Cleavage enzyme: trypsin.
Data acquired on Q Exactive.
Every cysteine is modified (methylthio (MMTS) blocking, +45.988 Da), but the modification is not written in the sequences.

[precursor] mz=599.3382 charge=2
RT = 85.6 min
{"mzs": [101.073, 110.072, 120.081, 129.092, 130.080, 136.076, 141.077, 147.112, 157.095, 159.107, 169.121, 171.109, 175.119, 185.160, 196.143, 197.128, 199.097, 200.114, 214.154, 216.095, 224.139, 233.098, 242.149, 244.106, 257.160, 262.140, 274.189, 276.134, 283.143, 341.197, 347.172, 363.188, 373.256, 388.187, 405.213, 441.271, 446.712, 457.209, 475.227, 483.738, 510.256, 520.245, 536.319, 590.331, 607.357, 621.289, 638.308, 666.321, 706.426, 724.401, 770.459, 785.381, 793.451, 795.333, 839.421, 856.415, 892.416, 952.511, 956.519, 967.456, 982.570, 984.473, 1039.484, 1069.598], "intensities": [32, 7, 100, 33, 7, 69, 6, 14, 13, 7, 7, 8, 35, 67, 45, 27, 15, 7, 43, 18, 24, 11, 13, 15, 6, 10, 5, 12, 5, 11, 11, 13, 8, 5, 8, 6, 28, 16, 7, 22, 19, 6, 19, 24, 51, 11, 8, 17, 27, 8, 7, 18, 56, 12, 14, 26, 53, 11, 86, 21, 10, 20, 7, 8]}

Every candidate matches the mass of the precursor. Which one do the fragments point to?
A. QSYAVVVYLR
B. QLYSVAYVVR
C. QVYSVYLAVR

Answer: B (QLYSVAYVVR). Tally of matched b and y ions: 4 for A, 11 for B and 3 for C.

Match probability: 90%
Assignments: y8 (956.519), Y immonium (136.076), y7 (793.451), y5 (607.357), a2 (214.154), y1 (175.119), a1 (101.073), y6 (706.426), p-H2O++ (590.331), b2-H2O (224.139), y4 (536.319), b2 (242.149), b3 (405.213), y9 (1069.598), y3 (373.256), y2-NH3 (257.160), b3-NH3 (388.187), y2 (274.189)
Likely co-fragmented peptide: LVQAFQFTDK (2+, m/z 598.82): y1 (147.112), y2 (262.140), y3 (363.188), y4 (510.256), y6 (785.381), y7 (856.415), y8 (984.473)